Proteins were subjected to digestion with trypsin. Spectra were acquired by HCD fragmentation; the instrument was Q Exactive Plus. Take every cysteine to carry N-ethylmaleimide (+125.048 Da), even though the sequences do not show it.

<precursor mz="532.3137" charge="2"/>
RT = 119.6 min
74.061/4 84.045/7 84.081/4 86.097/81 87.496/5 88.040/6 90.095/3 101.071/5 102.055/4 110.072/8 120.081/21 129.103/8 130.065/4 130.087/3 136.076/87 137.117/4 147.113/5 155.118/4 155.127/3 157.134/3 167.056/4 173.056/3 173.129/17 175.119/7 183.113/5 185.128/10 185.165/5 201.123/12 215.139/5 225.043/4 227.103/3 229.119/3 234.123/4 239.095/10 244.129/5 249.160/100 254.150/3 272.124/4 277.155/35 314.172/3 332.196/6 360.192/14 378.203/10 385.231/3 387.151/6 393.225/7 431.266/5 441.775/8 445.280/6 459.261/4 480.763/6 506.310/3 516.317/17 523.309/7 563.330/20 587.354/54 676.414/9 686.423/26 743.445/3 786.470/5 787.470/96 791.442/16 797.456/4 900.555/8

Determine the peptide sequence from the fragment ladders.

The uncharged mass of the precursor at m/z 532.3137 (2+) is 1062.613 Da.

y series from the C-terminal end, starting value H2O + H+ (19.018):
y1 185.128: +166.110 = R(+10.01)
y2 332.196: +147.068 = F
y3 445.280: +113.084 = L/I
y4 516.317: +71.037 = A
y5 587.354: +71.037 = A
y6 686.423: +99.069 = V
y7 787.470: +101.047 = T
y8 900.555: +113.085 = L/I
From the last y ion up to MH+: 163.07 = Y

b ladder (N-terminus first), start = proton (1.007):
b2 277.155: +276.148 = possibly L/I + Y (order not shown)
b3 378.203: +101.048 = T

It matches YLTVAAIFR(+10), which is 1062.610 Da by calculation. The ladders do not distinguish L from I.

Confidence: 99%
Marked peaks: 185.128 -> y1, 332.196 -> y2, 445.280 -> y3, 516.317 -> y4, 587.354 -> y5, 686.423 -> y6, 787.470 -> y7, 900.555 -> y8, 277.155 -> b2, 378.203 -> b3, 385.231 -> y7-H2O 2+, 441.775 -> y8-H2O 2+, 360.192 -> b3-H2O, 459.261 -> b4-H2O, 249.160 -> a2, 523.309 -> precursor-H2O 2+, 173.129 -> internal-TV-CO, 183.113 -> internal-TV-H2O, 201.123 -> internal-TV, 215.139 -> internal-LT, 74.061 -> imm T, 86.097 -> imm L/I, 120.081 -> imm F, 136.076 -> imm Y